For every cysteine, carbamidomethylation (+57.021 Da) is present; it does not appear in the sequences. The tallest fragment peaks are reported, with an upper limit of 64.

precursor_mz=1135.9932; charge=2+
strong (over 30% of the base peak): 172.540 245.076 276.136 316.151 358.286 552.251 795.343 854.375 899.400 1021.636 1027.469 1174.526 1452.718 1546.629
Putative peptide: HSVNNPYSQFQDEYSLDEV (strong)
Modified residues: none
Elemental formula: C99H139N25O37
Calculated mass: 2269.9764 Da
Precursor error: -2.0 ppm
Intensity explained: 59%
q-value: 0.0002
Protein: Sterol carrier protein 2 (SCP2, P22307)
Protein positions: 191-209
Measured neutral mass: 2269.972 Da
Peak identities:
ion	m/z
internal-DE	245.076
internal-QF	276.136
internal-SLD	316.151
b5	552.251
b7-NH3	795.343
y7	854.375
b8	899.400
b10	1174.526

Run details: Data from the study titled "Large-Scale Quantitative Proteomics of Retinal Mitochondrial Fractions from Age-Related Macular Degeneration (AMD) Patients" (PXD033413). Sample origin: Homo sapiens. Recorded for this sample: material: retinal pigment epithelium, organelle-enriched fraction; clinical group: early AMD (Minnesota Grading System stage 2). enzyme=trypsin. These spectra were measured on Orbitrap Fusion Lumos.